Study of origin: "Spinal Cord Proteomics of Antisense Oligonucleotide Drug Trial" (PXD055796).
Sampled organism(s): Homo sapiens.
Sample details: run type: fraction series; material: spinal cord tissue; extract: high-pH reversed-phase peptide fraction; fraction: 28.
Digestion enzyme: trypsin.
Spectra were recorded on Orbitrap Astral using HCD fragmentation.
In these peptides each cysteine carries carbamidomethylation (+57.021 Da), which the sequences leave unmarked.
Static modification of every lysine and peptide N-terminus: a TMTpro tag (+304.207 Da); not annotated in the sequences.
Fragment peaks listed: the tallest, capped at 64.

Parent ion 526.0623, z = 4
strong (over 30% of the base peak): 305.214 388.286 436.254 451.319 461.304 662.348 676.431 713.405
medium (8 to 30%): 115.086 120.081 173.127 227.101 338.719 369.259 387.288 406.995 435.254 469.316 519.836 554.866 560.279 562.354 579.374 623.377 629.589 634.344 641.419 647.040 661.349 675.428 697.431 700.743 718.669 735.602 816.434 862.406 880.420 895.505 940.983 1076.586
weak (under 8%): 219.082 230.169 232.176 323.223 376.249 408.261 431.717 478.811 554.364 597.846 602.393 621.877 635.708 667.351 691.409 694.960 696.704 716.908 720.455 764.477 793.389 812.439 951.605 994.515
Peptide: MPEMSIKPQK (confidence 99%)
Chemical formula: C75[13C]21H164N16[15N]6O24S2
Monoisotopic mass: 2100.2257 Da
Error: -2.7 ppm
Intensity explained: 51%
Cleavages seen: 8 of 9
From protein: Neuroblast differentiation-associated protein AHNAK (AHNAK, Q09666)
Species: Homo sapiens
Ion assignments: 451.319: y(1), 579.374: y(2), 676.431: y(3), 338.719: y(3) 2+, 554.866: y(4) 2+, 436.254: b(1), 662.348: b(3), 793.389: b(4), 880.420: b(5), 713.405: b(7) 2+, 562.354: y(2)-NH3, 862.406: b(5)-H2O, 408.261: a(1), 227.101: int. PE, 305.214: cleaved tag